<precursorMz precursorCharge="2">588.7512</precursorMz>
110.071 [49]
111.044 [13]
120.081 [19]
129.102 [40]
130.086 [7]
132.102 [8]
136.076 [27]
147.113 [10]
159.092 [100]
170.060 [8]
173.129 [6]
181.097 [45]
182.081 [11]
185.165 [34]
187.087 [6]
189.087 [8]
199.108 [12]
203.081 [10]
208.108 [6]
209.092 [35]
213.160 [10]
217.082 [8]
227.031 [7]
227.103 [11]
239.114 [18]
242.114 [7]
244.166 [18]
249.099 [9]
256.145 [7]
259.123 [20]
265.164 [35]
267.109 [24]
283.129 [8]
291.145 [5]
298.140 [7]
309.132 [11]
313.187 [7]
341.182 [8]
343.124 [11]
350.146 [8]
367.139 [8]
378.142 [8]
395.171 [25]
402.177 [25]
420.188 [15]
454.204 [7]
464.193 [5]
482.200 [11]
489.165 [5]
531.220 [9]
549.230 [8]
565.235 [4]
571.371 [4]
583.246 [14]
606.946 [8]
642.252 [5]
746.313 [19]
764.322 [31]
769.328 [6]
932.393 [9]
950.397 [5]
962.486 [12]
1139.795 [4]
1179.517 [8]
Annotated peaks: {"182.081": "y1", "283.129": "y2", "420.188": "y3", "549.230": "y4", "764.322": "y6", "950.397": "y7", "227.103": "b2", "402.177": "y3-H2O", "531.220": "y4-H2O", "746.313": "y6-H2O", "932.393": "y7-H2O", "209.092": "b2-H2O", "395.171": "b3-H2O", "482.200": "b4-H2O", "199.108": "a2", "239.114": "internal HT", "249.099": "internal EH-H2O", "267.109": "internal EH", "110.071": "imm H", "136.076": "imm Y", "159.092": "imm W"}
Match: EPWSQEHTY - 99%
Mods: none; Formula: C53H69N13O18; Share of listed intensity explained: 49%; Cleavages seen: 6 of 8; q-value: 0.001; Organism: Homo sapiens; Precursor neutral mass: 1175.488 Da; Stretches of unproven order: E1-P2, S4-Q5

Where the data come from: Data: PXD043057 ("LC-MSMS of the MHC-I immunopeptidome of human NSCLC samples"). The sample derives from Homo sapiens. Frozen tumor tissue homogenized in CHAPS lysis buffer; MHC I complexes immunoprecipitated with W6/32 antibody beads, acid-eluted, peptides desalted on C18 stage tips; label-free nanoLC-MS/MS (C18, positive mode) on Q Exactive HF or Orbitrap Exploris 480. The sample: material: lung tumor tissue; clinical group: non-small cell lung carcinoma; extract: MHC class I immunoprecipitation (W6/32), eluted peptides. Keep in mind that nobody digested this sample with a protease before measuring it.